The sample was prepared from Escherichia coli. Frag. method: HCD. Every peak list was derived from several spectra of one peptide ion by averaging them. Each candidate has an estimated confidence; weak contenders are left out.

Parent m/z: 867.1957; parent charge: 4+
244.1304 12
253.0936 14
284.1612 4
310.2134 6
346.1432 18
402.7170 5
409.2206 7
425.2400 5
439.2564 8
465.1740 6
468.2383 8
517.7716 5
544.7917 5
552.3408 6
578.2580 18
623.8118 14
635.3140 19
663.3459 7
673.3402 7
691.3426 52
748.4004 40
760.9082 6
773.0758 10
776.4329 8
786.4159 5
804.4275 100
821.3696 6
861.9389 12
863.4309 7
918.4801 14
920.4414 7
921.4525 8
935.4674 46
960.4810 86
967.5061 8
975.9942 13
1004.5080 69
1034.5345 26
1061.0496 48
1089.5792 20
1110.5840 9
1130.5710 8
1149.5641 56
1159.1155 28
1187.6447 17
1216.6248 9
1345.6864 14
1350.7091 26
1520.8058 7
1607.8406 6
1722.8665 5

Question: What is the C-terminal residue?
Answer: Arginine, i.e. R.

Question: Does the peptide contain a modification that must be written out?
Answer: No modifications to list.

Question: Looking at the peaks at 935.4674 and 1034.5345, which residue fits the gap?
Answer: For a gap of 99.0671, the match is valine (V), with residue mass 99.0684.

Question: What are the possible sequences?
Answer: DHPDLLIMVDPVIGDIDSGIYVKPDLPEAYR, confident

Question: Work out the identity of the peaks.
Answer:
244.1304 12 ?
253.0936 14 b2
284.1612 4 ?
310.2134 6 int PVI
346.1432 18 int MVD
402.7170 5 b7++
409.2206 7 y3
425.2400 5 int DPVI
439.2564 8 int PDLL
465.1740 6 b4
468.2383 8 b8++
517.7716 5 b9++
544.7917 5 y9++
552.3408 6 int PDLLI
578.2580 18 b5
623.8118 14 b11++
635.3140 19 y5
663.3459 7 a6
673.3402 7 b12++
691.3426 52 b6
748.4004 40 y6
760.9082 6 y13++
773.0758 10 y21+++
776.4329 8 a7
786.4159 5 b7-H2O
804.4275 100 b7
821.3696 6 ?
861.9389 12 y15++
863.4309 7 y7
918.4801 14 y16++
920.4414 7 ?
921.4525 8 ?
935.4674 46 b8
960.4810 86 y8
967.5061 8 ?
975.9942 13 y17++
1004.5080 69 y18++
1034.5345 26 b9
1061.0496 48 y19++
1089.5792 20 ?
1110.5840 9 y20++
1130.5710 8 ?
1149.5641 56 b10
1159.1155 28 y21++
1187.6447 17 y10
1216.6248 9 y22++
1345.6864 14 b12
1350.7091 26 y11
1520.8058 7 y13
1607.8406 6 y14
1722.8665 5 y15